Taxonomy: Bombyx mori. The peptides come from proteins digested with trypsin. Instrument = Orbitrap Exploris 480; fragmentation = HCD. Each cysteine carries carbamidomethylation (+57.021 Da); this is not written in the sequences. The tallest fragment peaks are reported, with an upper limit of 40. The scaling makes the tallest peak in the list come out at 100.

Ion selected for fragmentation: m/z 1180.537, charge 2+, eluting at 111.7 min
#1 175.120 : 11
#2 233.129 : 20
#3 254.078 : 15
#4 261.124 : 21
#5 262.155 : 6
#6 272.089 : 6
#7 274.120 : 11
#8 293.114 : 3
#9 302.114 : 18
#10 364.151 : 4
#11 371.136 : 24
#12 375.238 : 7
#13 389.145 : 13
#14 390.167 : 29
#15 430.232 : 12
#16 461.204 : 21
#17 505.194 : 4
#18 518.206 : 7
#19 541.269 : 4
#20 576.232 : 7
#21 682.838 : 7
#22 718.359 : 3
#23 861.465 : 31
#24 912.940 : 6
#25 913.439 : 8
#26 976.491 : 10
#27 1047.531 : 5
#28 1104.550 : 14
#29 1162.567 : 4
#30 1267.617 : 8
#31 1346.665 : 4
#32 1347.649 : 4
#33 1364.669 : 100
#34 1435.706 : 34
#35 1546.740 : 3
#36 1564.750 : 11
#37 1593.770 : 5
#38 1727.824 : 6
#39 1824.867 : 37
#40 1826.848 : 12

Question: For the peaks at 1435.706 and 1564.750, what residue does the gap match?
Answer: Delta = 129.044; match: glutamate (E) (residue mass 129.043).

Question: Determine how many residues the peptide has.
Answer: 21 residues in total.

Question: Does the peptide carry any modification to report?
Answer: Negative.

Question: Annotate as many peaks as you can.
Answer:
ion	m/z
y1+ +R	175.120
y2+ +S	262.155
y3+ +L	375.238
y8+	861.465
y9+ +D	976.491
y10+ +A	1047.531
y11+ +G	1104.550
y12+ +Y	1267.617
y13+ +P	1364.669
y13++	682.838
y14+ +A	1435.706
y14++	718.359
y15+ +E	1564.750
y16+ +Y	1727.824
y17+ +P	1824.867
y17++	912.940
b2+ +DW	302.114
b3+ +S	389.145
y13-H2O+	1346.665
y13-NH3+	1347.649
y15-H2O+	1546.740
b3-H2O+	371.136
b4-H2O+	518.206
a2+	274.120
PY-CO internal	233.129
PY internal	261.124
YE internal	293.114
YEA internal	364.151
PYE internal	390.167
PYEA internal	461.204
y17++ 13C	913.439

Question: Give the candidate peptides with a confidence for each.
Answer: DWSFPYEAPYGADGGMQILSR
Conf.: 99%
Other candidates: nothing close

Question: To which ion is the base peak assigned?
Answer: The ion at m/z 1364.669 is y13+, corresponding to the last 13 residues (PYGADGGMQILSR), charge 1+.

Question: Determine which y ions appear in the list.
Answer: y1, y2, y3, y8, y9, y10, y11, y12, y13, y14, y15, y16 and y17.